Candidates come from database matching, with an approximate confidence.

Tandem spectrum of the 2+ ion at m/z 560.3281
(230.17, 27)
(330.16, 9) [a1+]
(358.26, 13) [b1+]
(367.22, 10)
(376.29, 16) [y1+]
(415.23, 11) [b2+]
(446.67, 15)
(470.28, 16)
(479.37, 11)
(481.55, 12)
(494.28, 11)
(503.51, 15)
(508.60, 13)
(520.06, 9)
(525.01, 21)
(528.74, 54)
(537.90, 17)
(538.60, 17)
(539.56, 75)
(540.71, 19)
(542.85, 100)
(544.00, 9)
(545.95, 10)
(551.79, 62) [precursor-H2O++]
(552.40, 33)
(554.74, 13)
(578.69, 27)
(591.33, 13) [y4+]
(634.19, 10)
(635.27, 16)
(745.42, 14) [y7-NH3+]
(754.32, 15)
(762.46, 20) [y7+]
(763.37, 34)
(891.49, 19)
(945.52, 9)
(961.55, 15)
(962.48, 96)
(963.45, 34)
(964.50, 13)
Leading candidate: (tmt)-QGGGAGSK(tmt)
Confidence: 70%
Competing matches: nothing close
Observed mass: 1118.642 Da

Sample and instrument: The sample comes from Rattus norvegicus. Experimental condition: strain: Han Wistar (RjHan:WI); time: 12 weeks on diet; diet: CDAA and CSAA animals mixed in one TMT plex. enzyme=trypsin. Mass spectrometer Orbitrap Fusion Lumos, fragmentation CID. MS2 resolution: low (0.5 m/z tolerance).